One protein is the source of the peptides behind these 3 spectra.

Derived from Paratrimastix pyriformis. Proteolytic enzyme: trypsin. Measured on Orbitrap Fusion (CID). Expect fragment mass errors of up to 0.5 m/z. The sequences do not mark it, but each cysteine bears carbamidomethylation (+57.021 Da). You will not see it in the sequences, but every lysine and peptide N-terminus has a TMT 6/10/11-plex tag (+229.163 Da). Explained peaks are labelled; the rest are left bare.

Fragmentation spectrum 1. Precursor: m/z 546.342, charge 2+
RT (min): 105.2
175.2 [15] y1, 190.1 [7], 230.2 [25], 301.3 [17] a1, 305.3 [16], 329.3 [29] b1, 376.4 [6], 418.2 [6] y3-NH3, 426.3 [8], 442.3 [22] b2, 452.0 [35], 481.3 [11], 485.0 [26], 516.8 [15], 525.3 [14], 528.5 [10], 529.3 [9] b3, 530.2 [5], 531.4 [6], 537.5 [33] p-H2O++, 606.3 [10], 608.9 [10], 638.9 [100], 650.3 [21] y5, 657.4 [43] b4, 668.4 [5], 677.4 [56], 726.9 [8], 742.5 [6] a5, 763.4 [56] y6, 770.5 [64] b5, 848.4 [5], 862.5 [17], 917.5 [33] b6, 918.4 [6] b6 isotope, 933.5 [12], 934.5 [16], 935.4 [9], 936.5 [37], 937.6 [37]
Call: VISQLFR
Probability: 99%

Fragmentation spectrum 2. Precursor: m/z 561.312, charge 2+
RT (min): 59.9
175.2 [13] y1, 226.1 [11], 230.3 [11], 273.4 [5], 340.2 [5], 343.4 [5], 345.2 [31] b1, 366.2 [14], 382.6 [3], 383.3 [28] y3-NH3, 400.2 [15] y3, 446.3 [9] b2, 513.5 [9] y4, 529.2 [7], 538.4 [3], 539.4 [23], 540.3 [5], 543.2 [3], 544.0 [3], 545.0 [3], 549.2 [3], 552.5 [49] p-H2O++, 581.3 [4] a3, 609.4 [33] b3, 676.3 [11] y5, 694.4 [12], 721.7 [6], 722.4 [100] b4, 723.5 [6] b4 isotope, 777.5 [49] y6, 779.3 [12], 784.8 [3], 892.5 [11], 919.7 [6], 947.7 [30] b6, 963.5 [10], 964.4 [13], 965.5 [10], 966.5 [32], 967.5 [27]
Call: DTYLPQR
Probability: 98%

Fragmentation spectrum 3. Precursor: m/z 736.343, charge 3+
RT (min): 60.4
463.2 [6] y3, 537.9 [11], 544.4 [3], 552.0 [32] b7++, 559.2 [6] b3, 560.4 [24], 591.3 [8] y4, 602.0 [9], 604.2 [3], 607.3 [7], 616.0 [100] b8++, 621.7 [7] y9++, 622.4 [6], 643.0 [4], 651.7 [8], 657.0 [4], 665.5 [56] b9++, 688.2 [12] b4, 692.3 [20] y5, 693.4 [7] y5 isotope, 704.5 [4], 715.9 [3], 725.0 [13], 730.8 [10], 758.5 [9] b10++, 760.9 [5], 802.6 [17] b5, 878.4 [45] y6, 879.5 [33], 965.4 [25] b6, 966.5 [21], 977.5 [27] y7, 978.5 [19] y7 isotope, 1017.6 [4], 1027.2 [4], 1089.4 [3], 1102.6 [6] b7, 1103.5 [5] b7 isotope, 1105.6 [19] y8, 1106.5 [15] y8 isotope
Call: EAEENYHQVWTQCQR
Probability: 99%

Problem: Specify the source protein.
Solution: DNA polymerase (PAPYR_2300, A0ABQ8UT51).

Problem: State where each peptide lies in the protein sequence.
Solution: DTYLPQR (494-500), VISQLFR (533-539), EAEENYHQVWTQCQR (1146-1160).

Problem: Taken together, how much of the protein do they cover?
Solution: 29 of its 1203 residues (2%).